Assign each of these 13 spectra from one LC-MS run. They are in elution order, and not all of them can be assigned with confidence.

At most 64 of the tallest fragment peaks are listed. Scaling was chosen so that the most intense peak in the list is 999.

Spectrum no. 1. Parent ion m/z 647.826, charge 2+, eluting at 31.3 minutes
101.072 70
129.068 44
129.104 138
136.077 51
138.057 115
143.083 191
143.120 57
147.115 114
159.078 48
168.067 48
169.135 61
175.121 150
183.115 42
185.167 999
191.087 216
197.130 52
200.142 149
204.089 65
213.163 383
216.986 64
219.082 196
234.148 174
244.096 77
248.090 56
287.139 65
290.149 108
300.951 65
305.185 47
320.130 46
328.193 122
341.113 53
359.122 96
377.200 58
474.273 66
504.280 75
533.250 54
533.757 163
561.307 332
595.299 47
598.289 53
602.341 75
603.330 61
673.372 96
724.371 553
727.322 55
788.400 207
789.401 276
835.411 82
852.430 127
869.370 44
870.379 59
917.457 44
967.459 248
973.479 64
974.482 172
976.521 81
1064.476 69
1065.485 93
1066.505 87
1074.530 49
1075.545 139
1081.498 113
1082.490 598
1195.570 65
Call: VLDN[Deamidated]QYGGNVSK, probability 99%
Elemental formula: C55H87N15O21
Share of listed intensity explained: 52%
Backbone bonds with an ion: 9 of 11
Observed mass: 1293.637 Da
Assigned peaks: imm Q = 101.072, y1-H2O = 129.104, imm Y = 136.077, y1 = 147.115, a2 = 185.167, b2 = 213.163, y2 = 234.148, N[Deamidated]Q internal = 244.096, b3 = 328.193, DN[Deamidated]Q internal = 359.122, y5 = 504.280, y6 = 561.307, y11++ = 598.289, y7 = 724.371, y8-NH3 = 835.411, y8 = 852.430, y9 = 967.459, y10-H2O = 1064.476, y10 = 1082.490, y11 = 1195.570

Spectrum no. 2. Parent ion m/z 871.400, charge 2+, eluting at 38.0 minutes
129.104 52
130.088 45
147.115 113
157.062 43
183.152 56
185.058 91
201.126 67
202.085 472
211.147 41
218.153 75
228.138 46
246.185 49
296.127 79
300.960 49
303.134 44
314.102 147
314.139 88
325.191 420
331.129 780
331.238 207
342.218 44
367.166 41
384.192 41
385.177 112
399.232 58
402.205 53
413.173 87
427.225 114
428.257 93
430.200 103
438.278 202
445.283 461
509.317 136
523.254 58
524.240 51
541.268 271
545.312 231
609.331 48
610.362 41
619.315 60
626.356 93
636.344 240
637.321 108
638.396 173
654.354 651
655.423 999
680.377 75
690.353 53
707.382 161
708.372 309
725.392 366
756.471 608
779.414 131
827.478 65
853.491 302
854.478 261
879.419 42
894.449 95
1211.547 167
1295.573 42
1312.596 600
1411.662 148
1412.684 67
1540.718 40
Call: SNEVTN[Ammonia-loss]GYDAYGNQVK, probability 70%
Observed mass: 1740.785 Da
Assigned peaks: y1-H2O = 129.104, y1-NH3 = 130.088, y1 = 147.115, b2-NH3 = 185.058, b2 = 202.085, y2 = 246.185, a3 = 303.134, b3-NH3 = 314.102, b3 = 331.129, a4 = 402.205, b4-NH3 = 413.173, b4 = 430.200, y5 = 545.312, y6 = 708.372, y7 = 779.414, y8 = 894.449, y11 = 1211.547, y12-NH3 = 1295.573, y12 = 1312.596, y13 = 1411.662, y14 = 1540.718

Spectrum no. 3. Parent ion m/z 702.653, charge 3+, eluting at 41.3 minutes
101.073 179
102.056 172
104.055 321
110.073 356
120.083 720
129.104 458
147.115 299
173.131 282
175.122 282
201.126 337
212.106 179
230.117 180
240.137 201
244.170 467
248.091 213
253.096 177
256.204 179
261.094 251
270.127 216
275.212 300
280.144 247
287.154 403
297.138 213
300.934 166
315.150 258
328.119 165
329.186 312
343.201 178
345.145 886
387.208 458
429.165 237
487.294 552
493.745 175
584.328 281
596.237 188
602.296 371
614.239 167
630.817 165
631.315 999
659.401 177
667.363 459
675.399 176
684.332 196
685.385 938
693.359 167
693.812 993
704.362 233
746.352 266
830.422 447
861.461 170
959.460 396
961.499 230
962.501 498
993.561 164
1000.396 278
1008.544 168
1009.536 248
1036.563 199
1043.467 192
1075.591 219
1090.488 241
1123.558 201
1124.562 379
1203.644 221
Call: PADDNTVDGDFEEVDPDKK, probability 85%
Elemental formula: C88H132N22O38
Share of listed intensity explained: 22%
Backbone bonds with an ion: 7 of 18
Observed mass: 2104.937 Da
Assigned peaks: imm E = 102.056, imm F = 120.083, y1-H2O = 129.104, y1 = 147.115, y2 = 275.212, y4 = 487.294, b6-H2O = 596.237, y10-H2O++ = 602.296, b6 = 614.239, y7 = 830.422, y8 = 959.460, b10 = 1000.396

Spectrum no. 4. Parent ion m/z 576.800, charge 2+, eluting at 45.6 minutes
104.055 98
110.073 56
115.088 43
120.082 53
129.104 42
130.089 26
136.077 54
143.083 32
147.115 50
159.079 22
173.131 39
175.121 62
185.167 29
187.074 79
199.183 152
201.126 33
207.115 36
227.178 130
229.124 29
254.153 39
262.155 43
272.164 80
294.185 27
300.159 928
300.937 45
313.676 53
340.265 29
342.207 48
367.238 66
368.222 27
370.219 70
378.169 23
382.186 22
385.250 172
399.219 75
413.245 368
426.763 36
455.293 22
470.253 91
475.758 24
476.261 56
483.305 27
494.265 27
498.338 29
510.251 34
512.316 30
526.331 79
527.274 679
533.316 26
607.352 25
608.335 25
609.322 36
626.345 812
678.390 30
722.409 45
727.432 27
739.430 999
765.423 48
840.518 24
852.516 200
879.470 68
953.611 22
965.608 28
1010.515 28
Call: AAMNSAIEAFK, probability 90%
Elemental formula: C50H81N13O16S
Share of listed intensity explained: 10%
Backbone bonds with an ion: 8 of 10
Observed mass: 1151.585 Da
Termini: one end was not made by the enzyme
Assigned peaks: imm M = 104.055, a2 = 115.088, imm F = 120.082, y1-H2O = 129.104, y1-NH3 = 130.089, b2 = 143.083, y1 = 147.115, y2 = 294.185, y4-H2O = 476.261, y4 = 494.265, y5 = 607.352, y6 = 678.390, y7 = 765.423, y8 = 879.470, y9 = 1010.515

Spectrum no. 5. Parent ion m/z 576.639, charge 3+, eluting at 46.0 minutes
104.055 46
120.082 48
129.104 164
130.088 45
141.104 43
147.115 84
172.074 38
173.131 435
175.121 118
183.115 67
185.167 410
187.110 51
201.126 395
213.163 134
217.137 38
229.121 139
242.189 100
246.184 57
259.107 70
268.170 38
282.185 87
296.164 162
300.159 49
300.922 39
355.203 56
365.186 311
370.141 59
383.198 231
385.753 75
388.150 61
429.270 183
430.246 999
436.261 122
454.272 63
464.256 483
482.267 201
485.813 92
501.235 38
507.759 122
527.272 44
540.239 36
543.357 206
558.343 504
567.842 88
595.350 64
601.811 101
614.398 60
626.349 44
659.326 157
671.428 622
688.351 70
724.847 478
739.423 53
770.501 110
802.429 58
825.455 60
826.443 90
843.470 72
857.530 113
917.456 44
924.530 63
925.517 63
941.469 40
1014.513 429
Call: LVESGNIPDETFLHR at M+1, probability 65%
Observed mass: 1726.895 Da (M+1 peak)
Assigned peaks: imm F = 120.082, y1 = 175.121, a2 = 185.167, b2 = 213.163, y8++ = 507.759, y6 = 802.429, y7 = 917.456, y8 = 1014.513

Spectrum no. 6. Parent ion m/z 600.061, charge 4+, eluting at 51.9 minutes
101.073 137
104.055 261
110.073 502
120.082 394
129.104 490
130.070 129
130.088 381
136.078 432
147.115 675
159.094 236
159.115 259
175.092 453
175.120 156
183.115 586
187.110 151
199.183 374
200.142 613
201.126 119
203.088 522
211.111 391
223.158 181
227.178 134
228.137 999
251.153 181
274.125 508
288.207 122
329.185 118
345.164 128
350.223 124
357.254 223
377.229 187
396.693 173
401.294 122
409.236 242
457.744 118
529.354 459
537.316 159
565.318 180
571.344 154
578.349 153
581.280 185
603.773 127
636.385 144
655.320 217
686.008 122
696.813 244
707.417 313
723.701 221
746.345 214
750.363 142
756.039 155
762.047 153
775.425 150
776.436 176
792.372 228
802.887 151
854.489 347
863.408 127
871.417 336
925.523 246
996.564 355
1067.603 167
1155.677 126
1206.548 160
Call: LNLNTVHIVWNDNAHYDMVK at M+1, probability 98%
Elemental formula: C107H162N30O31S
Share of listed intensity explained: 56%
Backbone bonds with an ion: 12 of 19
Observed mass: 2396.215 Da (M+1 peak)
Assigned peaks: imm M = 104.055, imm H = 110.073, y1-H2O = 129.104, y1-NH3 = 130.088, imm Y = 136.078, y1 = 147.115, imm W = 159.094, TV-H2O internal = 183.115, a2 = 200.142, TV internal = 201.126, b2-NH3 = 211.111, HI-CO internal = 223.158, b2 = 228.137, HI internal = 251.153, LNT internal = 329.185, VHI internal = 350.223, y3 = 377.229, y6++ = 396.693, y14+++ = 581.280, y10++ = 603.773, y5 = 655.320, y17+++ = 686.008, y11++ = 696.813, y18+++ = 723.701, y12++ = 746.345, b7-NH3 = 775.425, b7-NH3 M+1 = 776.436, y6 = 792.372, y13++ = 802.887, y7 = 863.408, y14++ = 871.417, y10 = 1206.548

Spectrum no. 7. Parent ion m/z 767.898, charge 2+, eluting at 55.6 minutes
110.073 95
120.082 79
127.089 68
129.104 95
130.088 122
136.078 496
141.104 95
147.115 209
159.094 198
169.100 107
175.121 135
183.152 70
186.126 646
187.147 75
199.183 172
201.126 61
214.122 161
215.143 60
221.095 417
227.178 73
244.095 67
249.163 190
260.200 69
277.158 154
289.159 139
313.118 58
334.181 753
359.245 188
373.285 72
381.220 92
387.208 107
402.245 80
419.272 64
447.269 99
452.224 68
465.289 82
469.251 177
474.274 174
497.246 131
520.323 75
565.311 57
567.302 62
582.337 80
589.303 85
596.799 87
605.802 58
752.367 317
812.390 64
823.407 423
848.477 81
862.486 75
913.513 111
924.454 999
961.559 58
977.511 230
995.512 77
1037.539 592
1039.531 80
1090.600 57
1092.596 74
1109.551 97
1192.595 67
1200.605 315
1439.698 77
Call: YGLYITAYDDALR at M+1, probability 50% or YGLYLTAYDDALR at M+1, probability 50%
Mass alone cannot separate the I and L versions.
Observed mass: 1533.781 Da (M+1 peak)
Assigned peaks under the best match: imm Y = 136.078, y1 = 175.121, IT-CO internal = 187.147, IT internal = 215.143, b2 = 221.095, LY-CO internal = 249.163, LY internal = 277.158, b3 = 334.181, y3 = 359.245, GLYI internal = 447.269, a4 = 469.251, y4 = 474.274, b4 = 497.246, y5 = 589.303, y6 = 752.367, y7 = 823.407, y8 = 924.454, y9 = 1037.539, y10 = 1200.605

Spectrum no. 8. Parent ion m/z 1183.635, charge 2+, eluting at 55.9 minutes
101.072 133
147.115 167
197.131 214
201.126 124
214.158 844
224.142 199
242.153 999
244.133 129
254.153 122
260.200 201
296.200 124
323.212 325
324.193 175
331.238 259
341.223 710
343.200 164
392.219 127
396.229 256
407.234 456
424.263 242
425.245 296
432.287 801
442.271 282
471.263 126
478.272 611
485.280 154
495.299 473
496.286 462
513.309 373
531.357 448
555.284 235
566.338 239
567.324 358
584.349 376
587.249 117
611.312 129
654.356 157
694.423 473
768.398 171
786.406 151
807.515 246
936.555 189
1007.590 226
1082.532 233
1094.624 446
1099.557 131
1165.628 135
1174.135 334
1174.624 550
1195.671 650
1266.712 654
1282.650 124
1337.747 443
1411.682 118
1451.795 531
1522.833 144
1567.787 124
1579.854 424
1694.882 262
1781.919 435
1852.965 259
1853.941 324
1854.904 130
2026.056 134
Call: QIVTAASDGANAATSAELYVTALK at M+1, probability 99%
Elemental formula: C102H169N27O37
Share of listed intensity explained: 81%
Backbone bonds with an ion: 22 of 23
Observed mass: 2365.255 Da (M+1 peak)
Assigned peaks: a1 = 101.072, y1 = 147.115, VT internal = 201.126, a2 = 214.158, b2-H2O = 224.142, b2 = 242.153, TAA internal = 244.133, y2 = 260.200, b3-H2O = 323.212, b3-NH3 = 324.193, y3 = 331.238, b3 = 341.223, VTAA internal = 343.200, b4-H2O = 424.263, b4-NH3 = 425.245, y4 = 432.287, b4 = 442.271, b5-H2O = 495.299, b5-NH3 = 496.286, b5 = 513.309, y5 = 531.357, b6-H2O = 566.338, b6-NH3 = 567.324, b6 = 584.349, b7-NH3 = 654.356, y6 = 694.423, b8-H2O = 768.398, b8 = 786.406, y7 = 807.515, y8 = 936.555, y9 = 1007.590, b12-NH3 = 1082.532, y10 = 1094.624, b12 = 1099.557, precursor-H2O++ = 1174.135, precursor-NH3++ = 1174.624, y11 = 1195.671, y12 = 1266.712, y13 = 1337.747, y14 = 1451.795, y15 = 1522.833, y16 = 1579.854, y17 = 1694.882, y18 = 1781.919, y19 = 1852.965

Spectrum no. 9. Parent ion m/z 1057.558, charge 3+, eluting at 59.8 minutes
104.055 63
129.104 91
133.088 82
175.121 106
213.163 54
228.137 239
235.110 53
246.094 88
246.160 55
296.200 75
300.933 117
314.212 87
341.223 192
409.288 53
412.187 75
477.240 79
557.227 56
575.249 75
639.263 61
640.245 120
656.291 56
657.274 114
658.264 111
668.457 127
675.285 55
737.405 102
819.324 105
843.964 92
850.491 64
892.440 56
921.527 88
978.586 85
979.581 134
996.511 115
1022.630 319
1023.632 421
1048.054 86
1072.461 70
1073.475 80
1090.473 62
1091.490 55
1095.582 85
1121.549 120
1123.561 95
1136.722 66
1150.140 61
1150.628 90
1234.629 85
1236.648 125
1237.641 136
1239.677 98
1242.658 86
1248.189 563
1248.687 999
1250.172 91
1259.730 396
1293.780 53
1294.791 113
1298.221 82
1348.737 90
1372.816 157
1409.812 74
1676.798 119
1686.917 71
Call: MNNNTVPVYN[Deamidated]LNDGHILPQIALGTYQIR at M+1, probability 45% or MNNNTVPVYNLN[Deamidated]DGHILPQIALGTYQIR at M+1, probability 40%
Observed mass: 3169.652 Da (M+1 peak)
Assigned peaks under the best match: imm M = 104.055, y1 = 175.121, b2 = 246.094, VPV internal = 296.200, b5-H2O = 557.227, b6-H2O = 656.291, b6-NH3 = 657.274, y6 = 737.405, y7 = 850.491, y8 = 921.527, y20++ = 1150.628, b23-H2O++ = 1236.648, y22-H2O++ = 1239.677, y22++ = 1248.687, y11 = 1259.730, y23++ = 1298.221, y24++ = 1348.737, y12 = 1372.816

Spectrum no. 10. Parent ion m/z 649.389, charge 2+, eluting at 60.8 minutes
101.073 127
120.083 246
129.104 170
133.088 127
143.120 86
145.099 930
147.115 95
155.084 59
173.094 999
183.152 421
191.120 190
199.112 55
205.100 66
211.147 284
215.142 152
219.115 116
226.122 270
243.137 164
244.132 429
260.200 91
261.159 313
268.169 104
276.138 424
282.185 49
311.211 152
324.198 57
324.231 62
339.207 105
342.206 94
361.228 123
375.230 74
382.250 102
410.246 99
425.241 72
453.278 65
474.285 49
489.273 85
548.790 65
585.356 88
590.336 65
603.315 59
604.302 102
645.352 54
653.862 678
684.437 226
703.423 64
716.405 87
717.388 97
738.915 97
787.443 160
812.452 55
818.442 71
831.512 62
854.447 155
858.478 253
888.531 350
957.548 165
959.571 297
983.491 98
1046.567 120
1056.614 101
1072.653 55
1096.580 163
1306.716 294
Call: AGPLAGFPLVDLK, probability 99%
Elemental formula: C62H100N14O16
Share of listed intensity explained: 23%
Backbone bonds with an ion: 9 of 12
Observed mass: 1296.763 Da
Termini: one end was not made by the enzyme
Assigned peaks: a2 = 101.073, imm F = 120.083, y1-H2O = 129.104, y1 = 147.115, b3 = 226.122, y2 = 260.200, a4 = 311.211, b4 = 339.207, y3 = 375.230, a5 = 382.250, b5 = 410.246, y11++ = 585.356, y6 = 684.437, y7 = 831.512, y8 = 888.531, y9 = 959.571, y10 = 1072.653

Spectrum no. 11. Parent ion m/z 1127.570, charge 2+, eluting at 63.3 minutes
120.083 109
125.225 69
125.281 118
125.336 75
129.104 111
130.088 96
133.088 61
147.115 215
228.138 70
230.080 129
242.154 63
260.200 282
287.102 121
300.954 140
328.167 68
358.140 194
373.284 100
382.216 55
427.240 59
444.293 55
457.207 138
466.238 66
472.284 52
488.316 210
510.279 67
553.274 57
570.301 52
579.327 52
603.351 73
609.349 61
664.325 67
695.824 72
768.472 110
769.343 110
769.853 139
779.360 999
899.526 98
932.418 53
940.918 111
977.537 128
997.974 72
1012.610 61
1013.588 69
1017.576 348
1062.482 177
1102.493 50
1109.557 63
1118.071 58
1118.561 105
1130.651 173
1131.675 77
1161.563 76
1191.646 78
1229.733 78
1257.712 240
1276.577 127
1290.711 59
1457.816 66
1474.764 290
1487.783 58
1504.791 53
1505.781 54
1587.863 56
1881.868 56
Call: RMGVGYDPADVDNFLDDIIK at M+1, probability 90%
Elemental formula: C99H153N25O33S
Share of listed intensity explained: 51%
Backbone bonds with an ion: 12 of 19
Observed mass: 2253.125 Da (M+1 peak)
Assigned peaks: imm F = 120.083, y1-H2O = 129.104, y1-NH3 = 130.088, y1 = 147.115, DN internal = 230.080, y2 = 260.200, y3 = 373.284, y4 = 488.316, y5 = 603.351, b6 = 664.325, b13++ = 695.824, b14++ = 769.343, b7 = 779.360, b17-NH3++ = 932.418, b17++ = 940.918, y8 = 977.537, b10 = 1062.482, precursor-H2O++ = 1118.071, precursor-NH3++ = 1118.561, b11 = 1161.563, y10 = 1191.646, b12 = 1276.577, y13 = 1474.764

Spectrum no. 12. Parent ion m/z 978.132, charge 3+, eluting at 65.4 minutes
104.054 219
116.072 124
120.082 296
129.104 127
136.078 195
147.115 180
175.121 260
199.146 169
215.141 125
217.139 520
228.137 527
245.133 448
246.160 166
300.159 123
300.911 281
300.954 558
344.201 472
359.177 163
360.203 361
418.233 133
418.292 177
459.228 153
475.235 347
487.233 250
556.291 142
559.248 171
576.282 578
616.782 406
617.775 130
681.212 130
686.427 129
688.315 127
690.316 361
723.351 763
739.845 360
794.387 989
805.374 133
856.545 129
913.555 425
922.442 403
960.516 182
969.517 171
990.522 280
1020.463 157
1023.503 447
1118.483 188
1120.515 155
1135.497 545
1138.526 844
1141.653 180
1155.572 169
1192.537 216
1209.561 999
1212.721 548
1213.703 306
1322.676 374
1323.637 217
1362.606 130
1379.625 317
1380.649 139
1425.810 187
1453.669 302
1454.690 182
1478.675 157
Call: VQMQNSGQFDPFVMIADTQAFTDNAR at M+1, probability 99%
Elemental formula: C126H191N35O42S2
Share of listed intensity explained: 59%
Backbone bonds with an ion: 19 of 25
Observed mass: 2931.374 Da (M+1 peak)
Assigned peaks: imm M = 104.054, imm F = 120.082, y1 = 175.121, b2 = 228.137, PF internal = 245.133, y2 = 246.160, IAD internal = 300.159, PFV internal = 344.201, b3 = 359.177, y3 = 360.203, DPFV internal = 459.228, y4 = 475.235, b4 = 487.233, y5-NH3 = 559.248, y5 = 576.282, b6 = 688.315, y6 = 723.351, y7 = 794.387, y8 = 922.442, b9 = 1020.463, y9 = 1023.503, b10-NH3 = 1118.483, y10-H2O = 1120.515, b10 = 1135.497, y10 = 1138.526, y11-NH3 = 1192.537, y11 = 1209.561, b12-NH3 = 1362.606, b12 = 1379.625, y13 = 1453.669, b13 = 1478.675

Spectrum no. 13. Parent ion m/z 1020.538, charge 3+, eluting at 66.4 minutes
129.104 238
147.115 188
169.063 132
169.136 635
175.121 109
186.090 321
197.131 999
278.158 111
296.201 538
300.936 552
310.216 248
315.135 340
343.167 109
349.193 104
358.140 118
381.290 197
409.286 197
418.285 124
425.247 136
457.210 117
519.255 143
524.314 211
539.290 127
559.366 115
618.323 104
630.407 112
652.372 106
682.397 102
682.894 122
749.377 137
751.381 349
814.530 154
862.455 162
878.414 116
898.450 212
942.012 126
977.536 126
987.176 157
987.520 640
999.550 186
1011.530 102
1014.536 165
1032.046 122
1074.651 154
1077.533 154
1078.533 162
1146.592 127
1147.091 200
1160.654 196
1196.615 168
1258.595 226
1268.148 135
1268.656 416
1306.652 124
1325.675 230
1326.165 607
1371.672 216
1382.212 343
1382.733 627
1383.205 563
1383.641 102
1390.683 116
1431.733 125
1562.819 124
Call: VPVIDGSVTELTATLEKEVTVDEVN[Deamidated]AAMK, probability 80%
Observed mass: 3058.592 Da
Assigned peaks: y1-H2O = 129.104, y1 = 147.115, a2 = 169.136, b2 = 197.131, y2 = 278.158, b3 = 296.201, PVI internal = 310.216, y3 = 349.193, a4 = 381.290, b4 = 409.286, PVID internal = 425.247, b5 = 524.314, b18++ = 942.012, y28+++ = 987.520, precursor-H2O+++ = 1014.536, y19++ = 1032.046, y10 = 1078.533, y21++ = 1147.091, y22++ = 1196.615, y24++ = 1268.656, y25++ = 1326.165, b27-H2O++ = 1382.733

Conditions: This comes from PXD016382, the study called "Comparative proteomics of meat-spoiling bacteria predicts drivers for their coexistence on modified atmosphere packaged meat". Experimental condition: material: bacterial cells; medium: meat simulation medium; time: exponential growth phase. The protein sample was treated with trypsin for digestion. Fragmentation was carried out by HCD, with Q Exactive HF-X as the instrument.